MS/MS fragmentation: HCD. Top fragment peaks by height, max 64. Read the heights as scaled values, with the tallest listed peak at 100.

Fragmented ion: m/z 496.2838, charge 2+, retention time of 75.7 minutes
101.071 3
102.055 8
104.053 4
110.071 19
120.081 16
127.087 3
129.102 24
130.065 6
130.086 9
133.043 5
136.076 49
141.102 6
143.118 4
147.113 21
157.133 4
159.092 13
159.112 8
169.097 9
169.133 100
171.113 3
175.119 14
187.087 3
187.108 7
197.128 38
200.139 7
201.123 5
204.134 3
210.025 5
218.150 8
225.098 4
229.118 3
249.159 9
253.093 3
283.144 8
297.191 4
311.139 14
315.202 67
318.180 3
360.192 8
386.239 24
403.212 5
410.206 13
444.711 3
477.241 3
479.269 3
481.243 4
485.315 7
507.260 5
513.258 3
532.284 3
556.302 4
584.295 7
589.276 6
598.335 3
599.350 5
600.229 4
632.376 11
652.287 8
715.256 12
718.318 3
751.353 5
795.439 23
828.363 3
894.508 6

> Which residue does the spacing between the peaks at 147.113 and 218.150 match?
The gap comes to 71.037. The residue that fits is alanine (A), residue mass 71.037.

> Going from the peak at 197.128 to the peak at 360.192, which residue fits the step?
The step is 163.064; tyrosine (Y) has residue mass 163.063 and matches it.

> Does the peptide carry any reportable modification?
No, none to report.

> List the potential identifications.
{"PVYFVAPAK": 0.99}

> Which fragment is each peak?
147.113 y1
218.150 y2
315.202 y3
386.239 y4
632.376 y6
795.439 y7
894.508 y8
197.128 b2
360.192 b3
507.260 b4
129.102 y1-H2O
130.086 y1-NH3
200.139 y2-H2O
201.123 y2-NH3
297.191 y3-H2O
169.133 a2
479.269 a4
141.102 AP-CO internal
143.118 VA-CO internal
169.097 AP internal
171.113 VA internal
283.144 YF-CO internal
311.139 YF internal
318.180 FVA internal
410.206 VYF internal
481.243 YFVA internal
120.081 F immonium
136.076 Y immonium

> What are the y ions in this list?
y1, y2, y3, y4, y6, y7 and y8.

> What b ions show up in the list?
b2, b3 and b4.